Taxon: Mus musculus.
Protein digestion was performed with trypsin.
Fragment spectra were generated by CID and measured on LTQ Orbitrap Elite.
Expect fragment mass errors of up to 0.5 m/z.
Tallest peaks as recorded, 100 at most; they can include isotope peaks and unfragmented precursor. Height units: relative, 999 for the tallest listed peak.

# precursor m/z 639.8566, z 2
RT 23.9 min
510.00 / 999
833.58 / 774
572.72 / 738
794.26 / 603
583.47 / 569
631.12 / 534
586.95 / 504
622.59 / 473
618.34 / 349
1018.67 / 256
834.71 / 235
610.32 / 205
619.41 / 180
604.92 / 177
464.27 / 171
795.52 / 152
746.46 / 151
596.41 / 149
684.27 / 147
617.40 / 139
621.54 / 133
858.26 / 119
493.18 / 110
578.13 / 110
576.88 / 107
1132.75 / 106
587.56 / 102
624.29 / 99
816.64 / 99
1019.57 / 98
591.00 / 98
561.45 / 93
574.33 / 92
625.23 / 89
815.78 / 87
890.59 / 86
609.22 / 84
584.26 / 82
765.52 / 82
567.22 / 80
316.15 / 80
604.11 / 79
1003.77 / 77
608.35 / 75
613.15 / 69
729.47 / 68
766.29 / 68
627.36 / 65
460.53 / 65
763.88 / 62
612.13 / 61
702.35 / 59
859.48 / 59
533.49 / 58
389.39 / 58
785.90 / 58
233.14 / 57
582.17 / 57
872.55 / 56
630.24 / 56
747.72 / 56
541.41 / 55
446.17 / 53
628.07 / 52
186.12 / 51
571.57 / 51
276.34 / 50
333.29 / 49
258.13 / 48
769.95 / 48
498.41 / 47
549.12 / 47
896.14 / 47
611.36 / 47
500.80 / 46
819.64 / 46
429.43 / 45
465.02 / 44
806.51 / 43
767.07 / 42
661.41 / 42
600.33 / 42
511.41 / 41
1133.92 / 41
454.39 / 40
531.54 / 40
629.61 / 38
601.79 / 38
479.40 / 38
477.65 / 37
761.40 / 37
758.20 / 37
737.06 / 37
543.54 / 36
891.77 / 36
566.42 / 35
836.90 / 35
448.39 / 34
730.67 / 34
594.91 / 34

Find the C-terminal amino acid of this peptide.
K (lysine).

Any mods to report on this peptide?
Yes. Reportable: carbamidomethylation on K3.

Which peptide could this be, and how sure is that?
IFK(cam)SQGTALEK
Reliability: 0.90

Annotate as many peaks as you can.
276.34  y2
389.39  y3
460.53  y4
561.45  y5
618.34  y6
746.46  y7
833.58  y8
1018.67  y9
510.00  y9++
583.47  y10++
533.49  b4
661.41  b5
819.64  b7
890.59  b8
1003.77  b9
1132.75  b10
600.33  y6-H2O
729.47  y7-NH3
429.43  b3-NH3
872.55  b8-H2O
233.14  a2
631.12  prec-H2O++
619.41  y6 13C
730.67  y7-NH3 13C
834.71  y8 13C
891.77  b8 13C
1019.57  y9 13C
1133.92  b10 13C

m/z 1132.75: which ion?
The peak at m/z 1132.75 is the ion b10, which here means the first 10 residues (IFKSQGTALE), charge 1+.

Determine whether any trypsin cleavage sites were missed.
Missed sites: 0.